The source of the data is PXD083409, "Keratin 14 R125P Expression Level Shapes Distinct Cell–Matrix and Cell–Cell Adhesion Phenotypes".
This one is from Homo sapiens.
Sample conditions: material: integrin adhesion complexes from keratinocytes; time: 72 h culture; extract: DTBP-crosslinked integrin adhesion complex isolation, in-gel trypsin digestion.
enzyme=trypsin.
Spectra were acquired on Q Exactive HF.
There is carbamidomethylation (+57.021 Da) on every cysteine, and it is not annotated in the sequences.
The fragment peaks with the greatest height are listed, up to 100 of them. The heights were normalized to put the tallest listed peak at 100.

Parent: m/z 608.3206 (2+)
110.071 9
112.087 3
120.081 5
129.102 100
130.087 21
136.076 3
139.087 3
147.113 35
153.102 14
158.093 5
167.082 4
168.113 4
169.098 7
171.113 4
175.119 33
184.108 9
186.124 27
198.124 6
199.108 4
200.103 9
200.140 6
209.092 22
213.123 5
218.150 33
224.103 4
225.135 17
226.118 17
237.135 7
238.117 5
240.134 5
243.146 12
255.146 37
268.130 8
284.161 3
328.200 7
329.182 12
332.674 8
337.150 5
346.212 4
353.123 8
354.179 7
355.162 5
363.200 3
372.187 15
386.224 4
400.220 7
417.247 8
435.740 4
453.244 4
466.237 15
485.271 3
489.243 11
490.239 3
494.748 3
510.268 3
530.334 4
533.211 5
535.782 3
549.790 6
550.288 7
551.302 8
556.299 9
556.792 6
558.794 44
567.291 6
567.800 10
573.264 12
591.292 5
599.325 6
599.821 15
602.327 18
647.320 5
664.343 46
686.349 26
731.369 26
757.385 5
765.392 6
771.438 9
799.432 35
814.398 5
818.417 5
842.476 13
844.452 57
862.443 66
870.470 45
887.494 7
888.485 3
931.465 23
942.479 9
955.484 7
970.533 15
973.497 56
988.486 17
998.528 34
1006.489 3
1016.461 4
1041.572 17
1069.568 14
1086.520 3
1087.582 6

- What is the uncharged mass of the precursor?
  1214.627 Da, i.e. (m/z − 1.00728) × 2.

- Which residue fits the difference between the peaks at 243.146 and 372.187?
  The step is 129.041; glutamate (E) has residue mass 129.043 and matches it.

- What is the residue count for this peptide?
  Length: 10 residues.

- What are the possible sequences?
  NKELEIAQDR - high

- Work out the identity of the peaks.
  112.087 (imm. R-17), 158.093 (y1-17), 175.119 (y1), 225.135 (b2-18), 226.118 (b2-17), 243.146 (b2), 354.179 (b3-18), 355.162 (b3-17), 372.187 (b3), 485.271 (b4), 489.243 (y4), 551.302 (y9(2+)), 602.327 (y5), 731.369 (y6), 844.452 (y7), 955.484 (y8-18), 973.497 (y8)

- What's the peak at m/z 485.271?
  Peak at m/z 485.271, assigned b4: the first 4 residues (NKEL), charge 1+.

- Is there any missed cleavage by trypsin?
  1, namely after K2.